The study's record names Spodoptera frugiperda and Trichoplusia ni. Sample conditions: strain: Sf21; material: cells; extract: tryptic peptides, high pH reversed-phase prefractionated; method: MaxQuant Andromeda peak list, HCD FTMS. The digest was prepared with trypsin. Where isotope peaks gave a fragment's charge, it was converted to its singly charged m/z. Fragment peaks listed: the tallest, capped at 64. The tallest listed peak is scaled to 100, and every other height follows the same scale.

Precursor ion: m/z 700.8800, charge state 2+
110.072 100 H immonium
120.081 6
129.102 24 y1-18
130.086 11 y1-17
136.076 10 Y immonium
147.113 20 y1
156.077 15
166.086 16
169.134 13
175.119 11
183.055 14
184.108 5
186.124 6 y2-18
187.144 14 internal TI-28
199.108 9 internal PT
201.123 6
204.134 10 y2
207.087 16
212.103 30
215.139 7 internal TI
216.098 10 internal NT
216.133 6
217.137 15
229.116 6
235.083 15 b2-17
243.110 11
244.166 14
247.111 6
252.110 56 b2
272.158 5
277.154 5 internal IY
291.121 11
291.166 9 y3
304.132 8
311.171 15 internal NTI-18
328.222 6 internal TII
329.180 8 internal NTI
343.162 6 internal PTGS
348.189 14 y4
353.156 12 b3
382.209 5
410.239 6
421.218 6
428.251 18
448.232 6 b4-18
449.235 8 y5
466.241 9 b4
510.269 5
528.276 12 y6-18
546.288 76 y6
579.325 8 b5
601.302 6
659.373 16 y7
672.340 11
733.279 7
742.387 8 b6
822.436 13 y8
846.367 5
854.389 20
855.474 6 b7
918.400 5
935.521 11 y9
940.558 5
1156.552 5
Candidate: HNTIIYLPTGSGK (prob. 0.99)
Modifications: none
Molecular formula: C63H101N17O19
Precursor error: -0.4 ppm
Backbone bonds with an ion: 11 of 12
Order not fixed by the main ion series: H1-N2